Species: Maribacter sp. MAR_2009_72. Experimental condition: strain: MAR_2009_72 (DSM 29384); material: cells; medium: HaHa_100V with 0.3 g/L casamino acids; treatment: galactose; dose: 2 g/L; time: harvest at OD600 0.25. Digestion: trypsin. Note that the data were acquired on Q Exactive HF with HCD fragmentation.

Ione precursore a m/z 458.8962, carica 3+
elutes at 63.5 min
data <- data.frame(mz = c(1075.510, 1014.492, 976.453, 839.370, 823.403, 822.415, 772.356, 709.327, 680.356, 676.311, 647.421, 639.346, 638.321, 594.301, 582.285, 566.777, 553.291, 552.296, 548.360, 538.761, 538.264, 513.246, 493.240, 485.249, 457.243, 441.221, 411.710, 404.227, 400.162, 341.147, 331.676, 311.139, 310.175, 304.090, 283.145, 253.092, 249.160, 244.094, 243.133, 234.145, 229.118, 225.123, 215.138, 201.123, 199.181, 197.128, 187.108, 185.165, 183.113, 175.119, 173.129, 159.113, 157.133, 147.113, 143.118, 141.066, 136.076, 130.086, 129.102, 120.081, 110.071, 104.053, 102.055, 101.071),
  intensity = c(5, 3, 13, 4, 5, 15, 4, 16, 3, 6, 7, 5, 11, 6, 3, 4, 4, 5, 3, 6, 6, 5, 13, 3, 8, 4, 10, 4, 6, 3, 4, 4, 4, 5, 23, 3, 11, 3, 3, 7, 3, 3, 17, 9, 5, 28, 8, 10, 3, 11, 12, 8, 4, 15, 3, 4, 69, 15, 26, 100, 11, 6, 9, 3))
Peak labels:
m/z 102.055: a1
m/z 110.071: H immonium
m/z 120.081: F immonium
m/z 129.102: y1-H2O
m/z 130.086: y1-NH3
m/z 136.076: Y immonium
m/z 147.113: y1
m/z 201.123: internal LD-CO
m/z 215.138: a2
m/z 225.123: b2-H2O
m/z 229.118: internal LD
m/z 243.133: b2
m/z 253.092: internal DH
m/z 283.145: internal FY-CO
m/z 310.175: y2
m/z 311.139: internal FY
m/z 400.162: internal DHF
m/z 411.710: y6²⁺
m/z 457.243: y3
m/z 493.240: y7²⁺
m/z 513.246: internal LDHF
m/z 566.777: y8²⁺
m/z 594.301: y4
m/z 709.327: y5
m/z 822.415: y6
Candidates:
1. ELFYLDHFYK	very strong
Formula: C69H91N13O17 | Monoisotopic mass: 1373.6656 Da | Matched intensity: 62% | Bond coverage: 8 of 9 | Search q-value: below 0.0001 | Protein: Na(+)-translocating NADH-quinone reductase subunit F (nqrF, A0ABY0U1D3) | Position in protein: 333-342